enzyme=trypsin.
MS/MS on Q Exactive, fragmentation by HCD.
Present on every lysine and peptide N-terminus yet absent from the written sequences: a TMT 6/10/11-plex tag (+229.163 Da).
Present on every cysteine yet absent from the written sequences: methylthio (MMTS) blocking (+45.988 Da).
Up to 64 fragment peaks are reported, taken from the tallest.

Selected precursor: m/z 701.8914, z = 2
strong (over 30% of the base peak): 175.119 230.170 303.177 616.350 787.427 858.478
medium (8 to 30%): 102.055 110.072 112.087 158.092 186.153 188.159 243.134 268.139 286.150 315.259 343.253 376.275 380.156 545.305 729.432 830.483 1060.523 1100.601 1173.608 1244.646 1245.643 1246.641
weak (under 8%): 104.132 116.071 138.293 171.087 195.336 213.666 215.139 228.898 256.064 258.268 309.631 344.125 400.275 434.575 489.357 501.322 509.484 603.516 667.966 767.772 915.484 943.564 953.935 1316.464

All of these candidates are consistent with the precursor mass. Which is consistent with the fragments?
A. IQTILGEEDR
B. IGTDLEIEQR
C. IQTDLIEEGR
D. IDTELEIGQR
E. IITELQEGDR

IGTDLEIEQR, candidate B. The b and y ions that match come to 3 for A, 12 for B, 3 for C, 5 for D and 3 for E.

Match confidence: 99%
Peaks accounted for: imm E = 102.055, imm R-NH3 = 112.087, y1-NH3 = 158.092, y1 = 175.119, LE-CO internal = 215.139, whole tag = 230.170, LE internal = 243.134, y2-NH3 = 286.150, y2 = 303.177, a1 = 315.259, b1 = 343.253, b2 = 400.275, b3 = 501.322, y4 = 545.305, b4 = 616.350, b5 = 729.432, y6 = 787.427, a6 = 830.483, b6 = 858.478, y9 = 1060.523, b8 = 1100.601